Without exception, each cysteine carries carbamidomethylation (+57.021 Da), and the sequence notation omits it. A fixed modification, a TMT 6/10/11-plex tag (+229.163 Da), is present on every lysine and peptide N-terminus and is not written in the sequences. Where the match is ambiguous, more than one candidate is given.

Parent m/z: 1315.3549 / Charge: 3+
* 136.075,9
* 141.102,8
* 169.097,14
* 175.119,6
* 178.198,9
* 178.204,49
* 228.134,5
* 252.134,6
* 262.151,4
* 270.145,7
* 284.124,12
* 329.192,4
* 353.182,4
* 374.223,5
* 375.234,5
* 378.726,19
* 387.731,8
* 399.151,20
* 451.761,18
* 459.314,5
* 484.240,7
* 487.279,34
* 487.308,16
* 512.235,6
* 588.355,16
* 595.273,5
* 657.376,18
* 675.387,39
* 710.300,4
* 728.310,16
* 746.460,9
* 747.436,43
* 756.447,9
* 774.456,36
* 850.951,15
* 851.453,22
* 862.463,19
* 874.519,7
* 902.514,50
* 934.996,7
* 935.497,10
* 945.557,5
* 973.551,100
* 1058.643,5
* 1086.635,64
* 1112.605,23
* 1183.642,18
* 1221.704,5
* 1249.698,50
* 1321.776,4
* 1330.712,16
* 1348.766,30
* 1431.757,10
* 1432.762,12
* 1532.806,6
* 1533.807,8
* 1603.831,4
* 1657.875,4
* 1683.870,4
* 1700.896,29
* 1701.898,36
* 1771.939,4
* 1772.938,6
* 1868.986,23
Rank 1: GSITSVQAIYVPADDLTDPAPATTFAHLDATTVLSR
P(correct): 99%
Modified residues: only the fixed ones
Formula: C172[13C]4H280N43[15N]O58
Taxon: Mus musculus
Peak assignments: y1 = 175.12; y2 = 262.15; y3 = 375.23; y7 = 747.44; y8 = 862.46; y10 = 1112.61; y11 = 1183.64; y12 = 1330.71; y13 = 1431.76; y14 = 1532.81; y15 = 1603.83; y16 = 1700.90; y16^2+ = 850.95; y17 = 1771.94; y18 = 1868.99; y18^2+ = 935.00; b2 = 374.22; b3 = 487.31; b4 = 588.36; b5 = 675.39; b6 = 774.46; b7 = 902.51; b8 = 973.55; b9 = 1086.64; b10 = 1249.70; b11 = 1348.77; y16-NH3 = 1683.87; b5-H2O = 657.38; b6-H2O = 756.45; a3 = 459.31; a6 = 746.46; a7 = 874.52; a8 = 945.56; a9 = 1058.64; a10 = 1221.70; internal PA-CO = 141.10; internal PA = 169.10; internal VQ = 228.13; internal PAT-H2O = 252.13; internal PAT = 270.15; internal PAD = 284.12; internal PADD = 399.15; internal PADDL = 512.24; Imm-Y = 136.08; y16^2+ M+1 = 851.45; y18^2+ M+1 = 935.50; y13 M+1 = 1432.76; y14 M+1 = 1533.81; y16 M+1 = 1701.90; y17 M+1 = 1772.94

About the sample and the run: Organism(s): Mus musculus. Study of how liver-specific loss of the biotin ligase Hlcs, which removes all biotin-dependent carboxylation, changes the liver proteome. Livers of 24 h fasted Hlcs floxed mice injected with eGFP (control) or iCre virus were pooled in one TMT 10-plex set and fractionated into 24 fractions. Cleaved with trypsin. Instrument: Orbitrap Fusion Lumos (fragmentation by HCD).